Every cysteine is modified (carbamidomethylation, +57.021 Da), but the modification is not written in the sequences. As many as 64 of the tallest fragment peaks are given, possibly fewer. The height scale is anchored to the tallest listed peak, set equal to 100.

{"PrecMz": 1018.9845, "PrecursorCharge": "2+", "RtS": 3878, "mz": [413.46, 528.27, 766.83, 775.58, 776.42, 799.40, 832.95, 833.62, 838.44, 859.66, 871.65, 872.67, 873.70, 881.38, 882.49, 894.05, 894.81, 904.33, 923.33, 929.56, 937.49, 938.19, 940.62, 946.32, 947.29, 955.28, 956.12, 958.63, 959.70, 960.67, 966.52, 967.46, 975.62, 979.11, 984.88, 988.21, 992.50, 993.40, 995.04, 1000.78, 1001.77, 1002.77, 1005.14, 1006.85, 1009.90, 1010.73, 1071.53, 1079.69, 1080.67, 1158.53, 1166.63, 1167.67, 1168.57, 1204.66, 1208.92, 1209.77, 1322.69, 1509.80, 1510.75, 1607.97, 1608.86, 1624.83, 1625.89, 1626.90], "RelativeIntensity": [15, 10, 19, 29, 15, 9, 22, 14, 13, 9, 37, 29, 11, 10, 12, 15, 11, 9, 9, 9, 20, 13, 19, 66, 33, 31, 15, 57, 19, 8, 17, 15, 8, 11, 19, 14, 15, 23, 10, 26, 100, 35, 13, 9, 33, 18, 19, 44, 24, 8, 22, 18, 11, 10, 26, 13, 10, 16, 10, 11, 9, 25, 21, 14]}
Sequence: WWDNLNHLSPFVDHEK
Conf.: 0.99
Other possibilities: none
Mods: none | Formula: C95H129N25O26 | Theoretical neutral mass: 2035.9541 Da | Matched intensity: 45% | Backbone bonds with an ion: 9 of 15 | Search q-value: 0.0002 | Protein: Isopentenyl-diphosphate Delta-isomerase 1 (Idi1, P58044) | Residues: 208-223 | Observed mass: 2035.954 Da | Residues the ladder does not order: W1-D3, N4-L5, P10-V12, H14-E15
Annotated peaks:
- 413.46: y3+
- 528.27: y4+
- 775.58: y13++
- 871.65: y7+
- 940.62: y8-H2O+
- 946.32: b15++
- 958.63: y8+
- 959.70: y8+ 13C
- 966.52: b7+
- 1009.90: precursor-H2O++
- 1071.53: y9+
- 1079.69: b8+
- 1080.67: b8+ 13C
- 1166.63: b9+
- 1167.67: b9+ 13C
- 1208.92: y10+
- 1209.77: y10+ 13C
- 1322.69: y11+
- 1509.80: b12+
- 1510.75: b12+ 13C
- 1607.97: b13-NH3+
- 1608.86: b13-NH3+ 13C
- 1624.83: b13+
- 1625.89: b13+ 13C

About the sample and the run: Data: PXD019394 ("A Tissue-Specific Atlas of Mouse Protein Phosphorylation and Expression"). The sample comes from Mus musculus. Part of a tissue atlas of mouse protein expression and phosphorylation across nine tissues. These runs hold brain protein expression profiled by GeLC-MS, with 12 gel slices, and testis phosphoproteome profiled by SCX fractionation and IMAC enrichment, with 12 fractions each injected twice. The sample: run type: fraction series; material: brain; extract: whole proteome, in-gel tryptic digest; fraction: 11. The proteins underwent trypsin digestion. These are CID spectra acquired on LTQ Orbitrap. MS2 resolution: low (0.5 m/z tolerance).